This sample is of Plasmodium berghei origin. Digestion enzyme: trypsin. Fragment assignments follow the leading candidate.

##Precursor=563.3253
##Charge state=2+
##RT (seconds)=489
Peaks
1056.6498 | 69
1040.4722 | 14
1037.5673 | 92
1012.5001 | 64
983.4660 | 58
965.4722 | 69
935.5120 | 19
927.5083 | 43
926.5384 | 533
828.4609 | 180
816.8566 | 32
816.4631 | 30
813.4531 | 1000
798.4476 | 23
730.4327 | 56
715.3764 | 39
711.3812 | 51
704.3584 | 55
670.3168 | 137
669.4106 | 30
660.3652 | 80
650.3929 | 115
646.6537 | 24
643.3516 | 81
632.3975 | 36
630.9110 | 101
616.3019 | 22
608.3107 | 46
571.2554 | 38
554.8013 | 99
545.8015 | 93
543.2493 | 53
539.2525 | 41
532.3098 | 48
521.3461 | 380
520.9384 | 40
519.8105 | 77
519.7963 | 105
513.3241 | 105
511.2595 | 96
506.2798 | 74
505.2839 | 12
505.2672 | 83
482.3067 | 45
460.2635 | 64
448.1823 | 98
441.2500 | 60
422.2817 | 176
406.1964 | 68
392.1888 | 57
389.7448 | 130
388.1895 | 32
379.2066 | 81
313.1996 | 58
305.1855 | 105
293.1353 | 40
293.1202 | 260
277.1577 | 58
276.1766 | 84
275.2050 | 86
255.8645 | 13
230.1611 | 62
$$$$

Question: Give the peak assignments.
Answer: 275.2050 -> y2, 422.2817 -> y3, 521.3461 -> y4, 650.3929 -> y5, 813.4531 -> y6, 926.5384 -> y7, 704.3584 -> b6, 1037.5673 -> y8-NH3, 554.8013 -> precursor-NH3++, 277.1577 -> int. IY, 388.1895 -> int. IYE-H2O, 406.1964 -> int. IYE, 505.2672 -> int. IYEV, 539.2525 -> int. YEVF

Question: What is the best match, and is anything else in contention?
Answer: AQIYEVFKK
Estimated confidence: 99%

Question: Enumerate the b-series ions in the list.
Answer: b6.

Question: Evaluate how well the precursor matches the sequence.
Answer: From the calculated m/z, 563.3188, an error of +11.6 ppm follows.